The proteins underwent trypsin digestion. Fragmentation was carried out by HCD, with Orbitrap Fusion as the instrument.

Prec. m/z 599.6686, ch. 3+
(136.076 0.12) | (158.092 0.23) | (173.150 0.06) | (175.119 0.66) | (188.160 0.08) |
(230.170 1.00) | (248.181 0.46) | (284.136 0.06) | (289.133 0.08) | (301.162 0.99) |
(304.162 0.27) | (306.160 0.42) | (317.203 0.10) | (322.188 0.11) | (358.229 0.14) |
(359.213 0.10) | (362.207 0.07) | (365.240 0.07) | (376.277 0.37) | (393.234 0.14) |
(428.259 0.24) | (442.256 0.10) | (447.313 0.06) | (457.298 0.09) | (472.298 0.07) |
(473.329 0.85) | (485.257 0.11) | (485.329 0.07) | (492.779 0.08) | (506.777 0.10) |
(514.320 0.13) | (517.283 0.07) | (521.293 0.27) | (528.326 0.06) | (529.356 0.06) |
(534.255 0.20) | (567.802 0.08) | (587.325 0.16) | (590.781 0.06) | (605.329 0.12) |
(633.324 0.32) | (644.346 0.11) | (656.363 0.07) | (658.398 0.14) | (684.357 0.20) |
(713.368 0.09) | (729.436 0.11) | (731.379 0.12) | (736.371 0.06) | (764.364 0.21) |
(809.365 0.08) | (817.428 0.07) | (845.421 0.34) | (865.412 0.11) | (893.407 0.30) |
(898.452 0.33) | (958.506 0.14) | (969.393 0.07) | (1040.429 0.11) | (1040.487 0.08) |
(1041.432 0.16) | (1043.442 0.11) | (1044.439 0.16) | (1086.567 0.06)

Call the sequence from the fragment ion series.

The precursor m/z of 599.6686 at charge 3+ translates to a neutral mass of 1795.984 Da.

b series read N-terminus first; origin at a proton (1.007):
b1 359.213: +358.206 = E with the terminal +229.16
b2 472.298: +113.085 = L/I
b3 587.325: +115.027 = D
b4 644.346: +57.021 = G
b5 731.379: +87.033 = S
b6 845.421: +114.042 = N
b7 958.506: +113.085 = L/I
b8 1086.567: +128.061 = Q
Gap from the last b ion to MH+ - H2O: 692.41 = an open gap

What the steps support is [TMT6plex]-ELDGSNLQ[gap 692.41]; they leave the rest open. L = Leu or Ile.

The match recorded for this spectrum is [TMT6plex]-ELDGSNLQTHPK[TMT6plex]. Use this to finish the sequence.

THPK[TMT6plex] weighs 692.417, for the gap of 692.41.
Total: 1795.983 Da calculated, 1795.984 Da from the precursor.

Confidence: confident
Marked peaks: {"y1+": 376.28, "y2+": 473.33, "b1+": 359.21, "b2+": 472.30, "b3+": 587.33, "b4+": 644.35, "b5+": 731.38, "b6+": 845.42, "b7+": 958.51, "b8+": 1086.57, "b5-H2O+": 713.37, "a6+": 817.43, "cleaved tag": 230.17}